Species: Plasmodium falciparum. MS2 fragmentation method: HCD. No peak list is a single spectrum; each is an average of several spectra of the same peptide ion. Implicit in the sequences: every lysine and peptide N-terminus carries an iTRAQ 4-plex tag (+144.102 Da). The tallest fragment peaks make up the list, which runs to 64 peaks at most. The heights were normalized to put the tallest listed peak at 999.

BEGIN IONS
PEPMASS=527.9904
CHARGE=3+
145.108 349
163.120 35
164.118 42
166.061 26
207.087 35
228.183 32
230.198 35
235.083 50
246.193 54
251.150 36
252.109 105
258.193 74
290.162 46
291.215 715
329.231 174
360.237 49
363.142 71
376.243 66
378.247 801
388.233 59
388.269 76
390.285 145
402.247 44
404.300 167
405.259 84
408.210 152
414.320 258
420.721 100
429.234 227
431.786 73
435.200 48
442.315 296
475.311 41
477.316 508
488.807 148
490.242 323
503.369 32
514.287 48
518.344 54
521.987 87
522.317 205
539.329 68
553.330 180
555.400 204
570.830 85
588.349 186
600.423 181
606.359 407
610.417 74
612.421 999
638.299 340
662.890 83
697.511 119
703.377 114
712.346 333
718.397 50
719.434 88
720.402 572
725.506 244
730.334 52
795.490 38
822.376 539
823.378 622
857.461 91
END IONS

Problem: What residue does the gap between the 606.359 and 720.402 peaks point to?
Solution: gap=114.043; residue=asparagine (N); residue mass=114.043

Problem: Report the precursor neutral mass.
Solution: 1580.949 Da, found by subtracting 1.00728 from the m/z and multiplying the difference by 3.

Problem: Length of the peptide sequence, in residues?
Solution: It has 12 residues.

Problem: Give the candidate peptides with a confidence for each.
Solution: LAILGIHNEVSK (firm)

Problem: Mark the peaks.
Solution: cleaved tag 145.108, a1 230.198, internal-IH 251.150, internal-HN 252.109, b1 258.193, y1 291.215, b2 329.231, y2-H2O 360.237, y2 378.247, a3 414.320, y6-NH3++ 420.721, y6++ 429.234, b7++ 431.786, b3 442.315, y3 477.316, b8++ 488.807, y8++ 514.287, p-H2O+++ 521.987, p-NH3+++ 522.317, b9++ 553.330, b4 555.400, y9++ 570.830, y4-H2O 588.349, y4 606.359, b5 612.421, y11++ 662.890, a6 697.511, y5-NH3 703.377, y5 720.402, b6 725.506, y6 857.461

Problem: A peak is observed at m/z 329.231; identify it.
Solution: m/z 329.231: b2, the first 2 residues (LA), charge 1+.

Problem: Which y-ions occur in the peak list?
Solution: y1, y2, y3, y4, y5, y6, y8, y9 and y11.

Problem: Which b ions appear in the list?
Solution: b1, b2, b3, b4, b5, b6, b7, b8 and b9.